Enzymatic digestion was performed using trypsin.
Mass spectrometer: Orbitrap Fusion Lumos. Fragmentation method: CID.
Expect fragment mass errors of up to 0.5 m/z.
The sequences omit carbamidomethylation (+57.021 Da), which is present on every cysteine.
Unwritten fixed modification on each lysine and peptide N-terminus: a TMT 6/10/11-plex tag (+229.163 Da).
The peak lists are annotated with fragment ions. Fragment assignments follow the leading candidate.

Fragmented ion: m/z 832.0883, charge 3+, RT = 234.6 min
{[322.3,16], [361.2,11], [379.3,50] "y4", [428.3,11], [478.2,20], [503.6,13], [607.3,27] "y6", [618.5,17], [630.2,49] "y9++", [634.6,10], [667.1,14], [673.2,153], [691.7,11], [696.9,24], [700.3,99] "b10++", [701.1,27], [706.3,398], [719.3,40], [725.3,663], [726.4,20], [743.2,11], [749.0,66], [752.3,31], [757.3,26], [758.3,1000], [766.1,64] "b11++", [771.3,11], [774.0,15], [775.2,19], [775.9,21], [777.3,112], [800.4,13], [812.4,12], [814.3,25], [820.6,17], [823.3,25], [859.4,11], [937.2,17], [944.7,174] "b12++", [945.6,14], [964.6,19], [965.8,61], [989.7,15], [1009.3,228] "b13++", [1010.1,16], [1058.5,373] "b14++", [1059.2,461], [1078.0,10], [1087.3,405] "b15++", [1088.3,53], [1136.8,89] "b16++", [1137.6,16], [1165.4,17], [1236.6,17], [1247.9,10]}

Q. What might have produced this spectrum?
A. LVSSENFDDYMKEVGVGF 0.99

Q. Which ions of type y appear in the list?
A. y4, y6 and y9.

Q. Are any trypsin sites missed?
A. Uncut after K12; total 1.

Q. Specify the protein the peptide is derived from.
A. Fatty acid-binding protein, adipocyte (Fabp4, P70623), residues 11 to 28.